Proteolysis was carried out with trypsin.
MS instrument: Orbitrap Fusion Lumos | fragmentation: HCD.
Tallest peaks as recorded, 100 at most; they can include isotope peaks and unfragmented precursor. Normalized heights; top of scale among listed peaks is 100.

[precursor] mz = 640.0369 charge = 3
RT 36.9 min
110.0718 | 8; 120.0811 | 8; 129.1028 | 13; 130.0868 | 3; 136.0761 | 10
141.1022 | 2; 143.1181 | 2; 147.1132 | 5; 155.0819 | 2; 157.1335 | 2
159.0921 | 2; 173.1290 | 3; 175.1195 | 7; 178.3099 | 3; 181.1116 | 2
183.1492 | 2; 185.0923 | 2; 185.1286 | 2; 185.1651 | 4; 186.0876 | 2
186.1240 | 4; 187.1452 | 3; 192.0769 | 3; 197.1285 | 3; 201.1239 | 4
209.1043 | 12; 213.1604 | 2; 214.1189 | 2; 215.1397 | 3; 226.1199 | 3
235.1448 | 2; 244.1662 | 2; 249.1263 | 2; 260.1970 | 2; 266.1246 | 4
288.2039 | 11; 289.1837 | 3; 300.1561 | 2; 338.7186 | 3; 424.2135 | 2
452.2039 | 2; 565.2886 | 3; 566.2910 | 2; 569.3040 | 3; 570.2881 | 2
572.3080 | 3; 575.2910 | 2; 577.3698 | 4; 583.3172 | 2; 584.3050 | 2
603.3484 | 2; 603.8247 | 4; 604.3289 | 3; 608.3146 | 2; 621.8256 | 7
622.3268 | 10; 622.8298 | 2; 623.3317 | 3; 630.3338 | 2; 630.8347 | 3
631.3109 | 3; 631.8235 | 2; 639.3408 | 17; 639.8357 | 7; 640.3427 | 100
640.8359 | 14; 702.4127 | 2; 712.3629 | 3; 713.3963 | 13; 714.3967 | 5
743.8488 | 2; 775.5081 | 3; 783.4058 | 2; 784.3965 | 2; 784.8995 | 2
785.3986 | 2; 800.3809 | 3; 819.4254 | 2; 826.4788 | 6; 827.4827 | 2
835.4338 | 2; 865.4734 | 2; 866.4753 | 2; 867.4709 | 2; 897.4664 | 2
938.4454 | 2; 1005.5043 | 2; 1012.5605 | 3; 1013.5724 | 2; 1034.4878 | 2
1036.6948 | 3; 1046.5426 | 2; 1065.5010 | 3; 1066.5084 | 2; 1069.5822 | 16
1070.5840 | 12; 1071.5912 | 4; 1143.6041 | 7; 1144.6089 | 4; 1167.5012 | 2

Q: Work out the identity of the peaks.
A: 288.2039 (y2+), 110.0718 (imm(H)), 175.1195 (y1+), 1143.6041 (y10+), 1144.6089 (y10+ M+1), 577.3698 (b5+), 775.5081 (b7+), 338.7186 (b6++), 572.3080 (y10++), 289.1837 (b5++), 603.3484 (y5+), 1046.5426 (y9+), 702.4127 (y6+)

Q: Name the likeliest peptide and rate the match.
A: RLIGHVVPSEQVSDILR
Estimated confidence: 99%

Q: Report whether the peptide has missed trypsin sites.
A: n = 1; after R1.

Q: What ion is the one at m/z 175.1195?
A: At m/z 175.1195 the ion is y1+, which denotes the last residue (R), charge 1+.